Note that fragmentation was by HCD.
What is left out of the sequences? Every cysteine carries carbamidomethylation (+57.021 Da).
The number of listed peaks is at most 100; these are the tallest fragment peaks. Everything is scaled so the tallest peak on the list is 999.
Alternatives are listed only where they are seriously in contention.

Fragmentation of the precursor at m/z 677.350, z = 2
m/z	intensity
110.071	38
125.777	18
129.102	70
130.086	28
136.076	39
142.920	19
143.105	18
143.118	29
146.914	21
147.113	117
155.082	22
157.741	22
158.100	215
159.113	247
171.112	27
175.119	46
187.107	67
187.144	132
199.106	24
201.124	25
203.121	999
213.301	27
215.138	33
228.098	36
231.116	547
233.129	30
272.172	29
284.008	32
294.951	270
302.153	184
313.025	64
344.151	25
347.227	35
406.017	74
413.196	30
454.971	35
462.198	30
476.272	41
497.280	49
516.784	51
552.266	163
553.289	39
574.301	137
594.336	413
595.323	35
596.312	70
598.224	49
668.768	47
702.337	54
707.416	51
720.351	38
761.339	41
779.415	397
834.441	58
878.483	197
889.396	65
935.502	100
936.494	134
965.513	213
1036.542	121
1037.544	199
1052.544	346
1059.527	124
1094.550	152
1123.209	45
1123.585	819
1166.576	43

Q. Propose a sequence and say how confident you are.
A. MVASSVTTTESIK (99%)

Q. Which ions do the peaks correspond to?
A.
m/z 203.12: a(2)
m/z 1123.59: y(11)
m/z 231.12: b(2)
m/z 779.42: y(7)
m/z 1052.54: y(10)
m/z 159.11: internal-SV-CO
m/z 965.51: y(9)
m/z 878.48: y(8)
m/z 302.15: b(3)
m/z 147.11: y(1)
m/z 129.10: y(1)-H2O
m/z 187.11: internal-SV
m/z 476.27: y(4)
m/z 553.29: y(11)-H2O 2+
m/z 347.23: y(3)
m/z 143.12: internal-VA-CO
m/z 130.09: y(1)-NH3
m/z 171.11: internal-VA
m/z 201.12: internal-VT